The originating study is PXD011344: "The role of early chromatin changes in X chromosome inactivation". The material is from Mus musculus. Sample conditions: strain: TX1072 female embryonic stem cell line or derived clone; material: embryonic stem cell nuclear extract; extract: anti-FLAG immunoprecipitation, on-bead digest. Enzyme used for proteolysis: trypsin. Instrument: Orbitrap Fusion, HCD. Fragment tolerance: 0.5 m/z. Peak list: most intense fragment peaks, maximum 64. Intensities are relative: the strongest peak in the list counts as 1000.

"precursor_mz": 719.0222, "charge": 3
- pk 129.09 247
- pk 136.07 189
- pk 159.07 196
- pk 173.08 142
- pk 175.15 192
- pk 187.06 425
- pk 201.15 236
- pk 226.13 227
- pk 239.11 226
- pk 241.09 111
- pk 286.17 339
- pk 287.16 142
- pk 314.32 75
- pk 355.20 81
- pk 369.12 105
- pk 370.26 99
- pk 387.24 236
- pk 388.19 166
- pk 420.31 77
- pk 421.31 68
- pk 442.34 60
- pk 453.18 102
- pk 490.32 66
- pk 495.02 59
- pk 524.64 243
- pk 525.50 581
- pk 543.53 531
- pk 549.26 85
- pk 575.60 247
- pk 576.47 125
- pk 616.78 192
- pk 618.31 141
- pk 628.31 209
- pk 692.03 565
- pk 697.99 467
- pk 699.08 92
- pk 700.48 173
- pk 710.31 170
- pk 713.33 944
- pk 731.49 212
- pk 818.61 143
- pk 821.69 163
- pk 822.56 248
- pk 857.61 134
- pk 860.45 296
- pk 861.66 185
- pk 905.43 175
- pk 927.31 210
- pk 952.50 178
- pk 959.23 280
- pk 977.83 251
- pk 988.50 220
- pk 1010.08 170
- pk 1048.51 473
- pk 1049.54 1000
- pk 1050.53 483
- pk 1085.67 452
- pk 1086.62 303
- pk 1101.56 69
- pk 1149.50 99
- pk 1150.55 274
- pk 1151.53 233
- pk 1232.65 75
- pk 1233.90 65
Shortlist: {"HTMM[Oxidation]FSATFPKEIQMLAR": "favoured", "HTM[Oxidation]MFSATFPKEIQMLAR": "outside chance"}
Localization is not certain.
Marked peaks (best match): y1 = 175.15 | b2 = 239.11 | y4 = 490.32 | y8 2+ = 495.02 | y9 2+ = 543.53 | y10 2+ = 616.78 | y5 = 618.31 | y6 = 731.49 | y7 = 860.45 | b8-H2O = 905.43 | y16 2+ = 959.23 | y8 = 988.50 | y9 = 1085.67 | y9 isotope = 1086.62 | b10-H2O = 1149.50 | y10 = 1232.65